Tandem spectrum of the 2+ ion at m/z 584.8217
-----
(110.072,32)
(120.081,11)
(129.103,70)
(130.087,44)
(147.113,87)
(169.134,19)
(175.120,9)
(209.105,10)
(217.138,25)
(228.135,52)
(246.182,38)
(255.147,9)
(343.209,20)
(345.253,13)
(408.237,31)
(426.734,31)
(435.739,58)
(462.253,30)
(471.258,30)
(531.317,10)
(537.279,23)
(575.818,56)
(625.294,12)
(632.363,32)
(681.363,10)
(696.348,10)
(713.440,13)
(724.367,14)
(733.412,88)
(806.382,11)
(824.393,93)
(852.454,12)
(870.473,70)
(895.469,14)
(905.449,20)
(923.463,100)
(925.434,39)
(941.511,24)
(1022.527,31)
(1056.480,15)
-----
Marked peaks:
y1	147.113
y2	246.182
y3	345.253
y5	531.317
y6	632.363
y7	733.412
y8	870.473
y8²⁺	435.739
y9	941.511
y9²⁺	471.258
b3	228.135
b6	537.279
b9	824.393
b10	923.463
b11	1022.527
y1-H2O	129.103
y1-NH3	130.087
y8-H2O	852.454
y8-H2O²⁺	426.734
y9-H2O²⁺	462.253
b9-H2O	806.382
b10-H2O	905.449
a10	895.469
parent-H2O²⁺	575.818
internal AH	209.105
immonium H	110.072
Possible identities:
1) GGLAHTTGEVVK [99%]
Mods: none; Molecular formula: C50H85N15O17; Explained intensity: 82%; Bonds covered: 8 of 11; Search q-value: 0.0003; Termini: one end was not made by the enzyme; Order taken from the database: G1-L3, G8-E9

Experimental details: Organism(s): Desulfofundulus sp. TPOSR. Sample details: strain: TPOSR (DSM 110707); genome: GCF_011393055.1; material: cells; treatment: lactate (20 mM) as electron donor; time: mid-exponential phase. Digest: trypsin. Fragment spectra were generated by HCD and measured on Orbitrap Exploris 480.